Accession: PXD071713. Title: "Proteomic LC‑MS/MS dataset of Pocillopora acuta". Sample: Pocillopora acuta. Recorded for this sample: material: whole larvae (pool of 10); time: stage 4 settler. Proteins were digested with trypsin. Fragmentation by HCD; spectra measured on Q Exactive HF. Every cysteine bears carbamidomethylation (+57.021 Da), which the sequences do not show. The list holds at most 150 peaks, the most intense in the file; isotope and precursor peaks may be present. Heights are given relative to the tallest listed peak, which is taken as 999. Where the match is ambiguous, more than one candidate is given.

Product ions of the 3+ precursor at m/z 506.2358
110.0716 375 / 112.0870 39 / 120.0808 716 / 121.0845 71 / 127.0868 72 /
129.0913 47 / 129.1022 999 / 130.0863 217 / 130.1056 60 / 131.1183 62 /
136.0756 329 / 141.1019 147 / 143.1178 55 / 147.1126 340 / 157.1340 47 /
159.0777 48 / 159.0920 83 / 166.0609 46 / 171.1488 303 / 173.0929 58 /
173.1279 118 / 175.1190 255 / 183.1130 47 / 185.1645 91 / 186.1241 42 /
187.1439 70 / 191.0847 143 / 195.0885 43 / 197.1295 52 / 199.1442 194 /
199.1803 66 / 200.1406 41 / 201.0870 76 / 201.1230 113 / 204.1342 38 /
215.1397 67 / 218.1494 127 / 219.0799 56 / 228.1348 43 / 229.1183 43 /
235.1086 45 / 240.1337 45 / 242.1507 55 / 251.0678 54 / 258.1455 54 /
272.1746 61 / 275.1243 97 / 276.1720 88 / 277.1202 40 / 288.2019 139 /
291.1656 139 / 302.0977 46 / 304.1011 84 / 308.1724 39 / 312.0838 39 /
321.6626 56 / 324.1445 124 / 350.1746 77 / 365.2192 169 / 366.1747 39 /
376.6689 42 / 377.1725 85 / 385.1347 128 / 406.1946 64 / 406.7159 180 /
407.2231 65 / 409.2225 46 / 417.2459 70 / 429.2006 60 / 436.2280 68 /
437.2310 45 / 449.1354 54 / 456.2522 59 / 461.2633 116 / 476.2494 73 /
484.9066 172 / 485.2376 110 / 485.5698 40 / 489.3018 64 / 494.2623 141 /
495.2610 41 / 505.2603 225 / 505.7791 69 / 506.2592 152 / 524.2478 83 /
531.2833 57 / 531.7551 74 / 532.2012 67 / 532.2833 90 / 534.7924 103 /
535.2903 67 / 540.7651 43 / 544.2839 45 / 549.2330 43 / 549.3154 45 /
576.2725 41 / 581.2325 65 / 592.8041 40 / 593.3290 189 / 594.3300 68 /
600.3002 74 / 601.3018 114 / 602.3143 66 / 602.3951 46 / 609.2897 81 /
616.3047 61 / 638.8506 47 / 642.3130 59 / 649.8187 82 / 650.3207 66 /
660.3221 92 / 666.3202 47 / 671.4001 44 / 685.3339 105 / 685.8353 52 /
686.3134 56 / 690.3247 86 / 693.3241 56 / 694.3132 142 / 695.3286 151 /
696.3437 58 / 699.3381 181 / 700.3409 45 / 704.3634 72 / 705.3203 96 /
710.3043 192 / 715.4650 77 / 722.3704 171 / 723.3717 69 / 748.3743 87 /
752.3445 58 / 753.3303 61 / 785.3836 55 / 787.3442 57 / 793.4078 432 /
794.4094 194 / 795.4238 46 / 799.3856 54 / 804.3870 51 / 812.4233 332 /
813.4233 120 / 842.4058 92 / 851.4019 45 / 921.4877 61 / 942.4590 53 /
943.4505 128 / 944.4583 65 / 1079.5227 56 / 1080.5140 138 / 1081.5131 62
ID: M[+15.9949]ADDFKAEVEFAK
ID confidence: near certain, 99%
Mods: oxidation on M1
Molecular formula: C67H101N15O23S
Monoisotopic mass: 1515.6915 Da
Share of listed intensity explained: 38%
Backbone bonds with an ion: 11 of 12
Protein: Thioredoxin domain-containing protein (pdam_00006148, A0A3M6TDS3)
Position in protein: 44-56
Observed mass: 1515.686 Da
Order not fixed by the main ion series: none
Fragment assignments: y1 (147.1126), y2 (218.1494), y3 (365.2192), y3(2+) (183.1130), y4 (494.2623), y5 (593.3290), y6 (722.3704), y7 (793.4078), y8(2+) (461.2633), y9(2+) (534.7924), y11(2+) (649.8187), y12(2+) (685.3339), b2 (219.0799), b4 (449.1354), y1-H2O (129.1022), y1-NH3 (130.0863), y2-H2O (200.1406), y2-NH3 (201.1230), y4-H2O (476.2494), y6-H2O (704.3634), b4-CH4SO (385.1347), b5-CH4SO (532.2012), a2 (191.0847), p-CH4SO(3+) (484.9066), int. ADD (302.0977), int. AEVE (429.2006), immonium F (120.0808), immonium F 13C (121.0845), y1-H2O 13C (130.1056), p-CH4SO(3+) 13C (485.2376), p-CH4SO(3+) 13C2 (485.5698), y4 13C (495.2610), y9(2+) 13C (535.2903), y5 13C (594.3300), y11(2+) 13C (650.3207), y12(2+) 13C (685.8353), y6 13C (723.3717), y7 13C (794.4094)